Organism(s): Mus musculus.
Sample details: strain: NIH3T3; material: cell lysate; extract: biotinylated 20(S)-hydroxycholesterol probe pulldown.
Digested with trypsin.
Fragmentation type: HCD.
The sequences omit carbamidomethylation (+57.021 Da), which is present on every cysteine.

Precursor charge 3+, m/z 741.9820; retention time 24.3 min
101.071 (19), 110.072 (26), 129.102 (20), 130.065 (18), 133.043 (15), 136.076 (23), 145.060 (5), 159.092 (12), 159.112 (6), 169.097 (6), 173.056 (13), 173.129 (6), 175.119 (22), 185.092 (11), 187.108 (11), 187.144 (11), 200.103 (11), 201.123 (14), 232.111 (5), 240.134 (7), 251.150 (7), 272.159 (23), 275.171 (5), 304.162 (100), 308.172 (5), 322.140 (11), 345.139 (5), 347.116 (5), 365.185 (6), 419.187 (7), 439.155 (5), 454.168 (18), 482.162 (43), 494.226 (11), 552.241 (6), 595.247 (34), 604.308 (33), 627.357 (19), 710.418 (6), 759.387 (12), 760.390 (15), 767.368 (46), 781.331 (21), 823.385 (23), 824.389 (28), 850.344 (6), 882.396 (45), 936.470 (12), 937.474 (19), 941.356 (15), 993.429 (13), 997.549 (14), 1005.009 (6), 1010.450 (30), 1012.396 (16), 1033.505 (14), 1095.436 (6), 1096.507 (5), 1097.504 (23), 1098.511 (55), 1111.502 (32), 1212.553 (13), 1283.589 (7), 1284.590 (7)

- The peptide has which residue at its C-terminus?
  R = arginine.

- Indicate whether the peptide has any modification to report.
  Yes. Modification entry: carbamylation on the N-terminus.

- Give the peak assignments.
  y(2) (304.162), y(6) (767.368), y(7) (882.396), b(4) (482.162), b(5) (595.247), y(5) (604.308), y(9) (1111.502), y(8) (1010.450), Imm-H (110.072), Imm-Y (136.076), y(1) (175.119), b(6) (781.331), Imm-Q (101.071), a(4) (454.168), b(8) (1012.396), b(7) (941.356), Imm-C(cam) (133.043), y(10) (1212.553), b(1) (173.056), y(8)-NH3 (993.429), Imm-W (159.092), y(11) 13C (1284.590), int HL (251.150), y(11) (1283.589), y(3) (419.187), b(9)-H2O (1095.436), a(1) (145.060), int TQD (345.139), int WC (347.116), int GHL (308.172)

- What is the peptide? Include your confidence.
  1. (carb)-EDGHLWCATTQDYGKDER [0.90]

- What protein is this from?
  C-type mannose receptor 2 (Mrc2, Q64449), residues 206 to 223.